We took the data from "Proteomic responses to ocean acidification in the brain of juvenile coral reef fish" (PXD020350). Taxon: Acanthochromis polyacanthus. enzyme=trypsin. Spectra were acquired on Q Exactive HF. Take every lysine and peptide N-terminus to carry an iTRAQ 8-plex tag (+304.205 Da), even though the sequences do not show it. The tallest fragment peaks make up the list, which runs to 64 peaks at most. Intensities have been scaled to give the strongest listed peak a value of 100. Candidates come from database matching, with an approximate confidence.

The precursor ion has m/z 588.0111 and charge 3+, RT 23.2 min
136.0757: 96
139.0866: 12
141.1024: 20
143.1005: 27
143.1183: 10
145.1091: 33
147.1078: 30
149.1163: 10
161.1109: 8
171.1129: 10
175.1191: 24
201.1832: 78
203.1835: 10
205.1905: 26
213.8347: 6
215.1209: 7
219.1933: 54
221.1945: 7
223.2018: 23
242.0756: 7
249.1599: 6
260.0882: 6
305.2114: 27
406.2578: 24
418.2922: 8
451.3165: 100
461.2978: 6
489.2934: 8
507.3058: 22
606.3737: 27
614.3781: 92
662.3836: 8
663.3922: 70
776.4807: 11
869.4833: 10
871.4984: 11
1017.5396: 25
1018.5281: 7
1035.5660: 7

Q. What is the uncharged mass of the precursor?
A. With 1.00728 as the proton mass, (m/z − 1.00728) × 3 = 1761.011 Da.

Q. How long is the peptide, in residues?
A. Peptide length = 11 residues.

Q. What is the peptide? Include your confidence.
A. TTVGIDGSLYK, 99%

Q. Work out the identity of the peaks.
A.
136.0757,imm Y
143.1183,int GI-CO
171.1129,int GI
242.0756,int DGS-H2O
260.0882,int DGS
305.2114,whole tag
406.2578,b1
451.3165,y1
489.2934,b2-H2O
507.3058,b2
606.3737,b3
614.3781,y2
663.3922,b4
776.4807,b5
1017.5396,b8-H2O
1035.5660,b8

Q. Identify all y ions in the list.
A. y1 and y2.

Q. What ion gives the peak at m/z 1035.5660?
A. m/z 1035.5660 represents b8, namely the first 8 residues (TTVGIDGS), charge 1+.

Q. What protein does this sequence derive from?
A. hexokinase (A0A3Q1FQF1), residues 408 to 418; the same sequence is also encoded elsewhere (other genes: 1).